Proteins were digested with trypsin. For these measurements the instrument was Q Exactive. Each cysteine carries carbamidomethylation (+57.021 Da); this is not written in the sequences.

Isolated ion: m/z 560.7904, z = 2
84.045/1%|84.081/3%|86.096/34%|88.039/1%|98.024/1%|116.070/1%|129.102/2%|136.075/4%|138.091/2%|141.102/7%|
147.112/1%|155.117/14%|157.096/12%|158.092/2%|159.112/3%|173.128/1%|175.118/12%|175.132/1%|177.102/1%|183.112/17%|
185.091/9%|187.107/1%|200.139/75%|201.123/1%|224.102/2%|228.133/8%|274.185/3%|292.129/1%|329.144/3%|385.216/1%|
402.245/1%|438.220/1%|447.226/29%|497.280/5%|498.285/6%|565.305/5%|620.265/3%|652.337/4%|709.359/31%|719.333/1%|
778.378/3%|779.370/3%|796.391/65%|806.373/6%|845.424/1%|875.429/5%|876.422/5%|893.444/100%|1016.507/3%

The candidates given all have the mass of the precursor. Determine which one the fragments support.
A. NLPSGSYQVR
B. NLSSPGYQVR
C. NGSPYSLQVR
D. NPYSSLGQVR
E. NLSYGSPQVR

The answer is A, NLPSGSYQVR.

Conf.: high, 99%
Assigned peaks: 175.118 [y1+]; 274.185 [y2+]; 402.245 [y3+]; 565.305 [y4+]; 652.337 [y5+]; 709.359 [y6+]; 796.391 [y7+]; 893.444 [y8+]; 447.226 [y8++]; 228.133 [b2+]; 719.333 [b7+]; 158.092 [y1-NH3+]; 385.216 [y3-NH3+]; 778.378 [y7-H2O+]; 779.370 [y7-NH3+]; 875.429 [y8-H2O+]; 876.422 [y8-NH3+]; 438.220 [y8-H2O++]; 200.139 [a2+]; 157.096 [internal-PS-CO]; 185.091 [internal-PS]; 292.129 [internal-YQ]; 329.144 [internal-PSGS]; 620.265 [internal-PSGSYQ]; 84.045 [Imm-Q-NH3]; 86.096 [Imm-L/I]; 136.075 [Imm-Y]